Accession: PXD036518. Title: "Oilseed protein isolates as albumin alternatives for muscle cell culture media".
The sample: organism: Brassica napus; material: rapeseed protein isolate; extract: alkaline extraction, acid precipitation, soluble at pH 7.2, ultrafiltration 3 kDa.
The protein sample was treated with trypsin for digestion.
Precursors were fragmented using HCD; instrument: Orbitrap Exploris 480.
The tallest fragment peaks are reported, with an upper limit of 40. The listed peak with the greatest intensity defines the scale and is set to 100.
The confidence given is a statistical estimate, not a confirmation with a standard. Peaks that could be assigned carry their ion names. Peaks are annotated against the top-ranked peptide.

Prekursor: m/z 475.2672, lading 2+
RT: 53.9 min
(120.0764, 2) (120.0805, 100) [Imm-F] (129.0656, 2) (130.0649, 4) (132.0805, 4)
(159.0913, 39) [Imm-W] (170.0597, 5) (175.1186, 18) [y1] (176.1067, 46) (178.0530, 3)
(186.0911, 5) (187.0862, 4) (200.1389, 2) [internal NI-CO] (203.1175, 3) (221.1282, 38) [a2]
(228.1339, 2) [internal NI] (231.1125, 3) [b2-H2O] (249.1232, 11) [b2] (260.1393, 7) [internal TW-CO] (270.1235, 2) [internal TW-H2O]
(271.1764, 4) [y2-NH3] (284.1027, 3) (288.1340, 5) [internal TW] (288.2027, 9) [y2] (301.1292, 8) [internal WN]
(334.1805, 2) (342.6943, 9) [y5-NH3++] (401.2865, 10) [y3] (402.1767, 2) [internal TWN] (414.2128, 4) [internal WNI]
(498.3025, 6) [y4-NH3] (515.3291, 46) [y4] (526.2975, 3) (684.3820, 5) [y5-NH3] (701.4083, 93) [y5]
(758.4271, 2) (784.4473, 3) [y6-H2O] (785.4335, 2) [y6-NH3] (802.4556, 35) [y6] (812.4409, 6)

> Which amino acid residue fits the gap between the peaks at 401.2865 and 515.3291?
The peaks are 114.0426 apart, matching asparagine (N) with residue mass 114.0429.

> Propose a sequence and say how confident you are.
1. FTWNILR [0.99]

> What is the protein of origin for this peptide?
MATH domain-containing protein (HID58_054122, A0ABQ8AGX7, Brassica napus), residues 244 to 250 (other genes whose proteins hold it: 2).

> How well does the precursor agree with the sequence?
The deviation from the calculated m/z of 475.2663 is +1.8 ppm.